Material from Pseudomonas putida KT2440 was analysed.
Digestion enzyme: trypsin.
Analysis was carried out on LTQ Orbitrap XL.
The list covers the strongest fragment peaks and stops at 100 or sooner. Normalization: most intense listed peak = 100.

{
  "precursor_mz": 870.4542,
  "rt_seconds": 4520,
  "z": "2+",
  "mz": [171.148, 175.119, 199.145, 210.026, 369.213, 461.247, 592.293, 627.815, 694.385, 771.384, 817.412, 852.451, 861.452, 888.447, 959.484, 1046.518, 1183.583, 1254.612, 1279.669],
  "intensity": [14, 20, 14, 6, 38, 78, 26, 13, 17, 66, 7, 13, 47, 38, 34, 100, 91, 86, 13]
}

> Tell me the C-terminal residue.
R = arginine.

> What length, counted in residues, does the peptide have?
Peptide length = 18 residues.

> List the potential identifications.
- VVSTVAHSAAQLDSGAAR - firm

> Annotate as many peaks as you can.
{"1046.518": "y11", "1183.583": "y12", "1254.612": "y13", "461.247": "y5", "771.384": "y16++", "861.452": "precursor-H2O++", "369.213": "b4-H2O", "888.447": "y9", "959.484": "y10", "592.293": "y12++", "175.119": "y1", "694.385": "b7", "199.145": "b2", "171.148": "a2", "1279.669": "b13", "627.815": "y13++", "852.451": "b9", "817.412": "y8"}

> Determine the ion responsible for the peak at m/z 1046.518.
That peak, m/z 1046.518, is y11: the last 11 residues (SAAQLDSGAAR), charge 1+.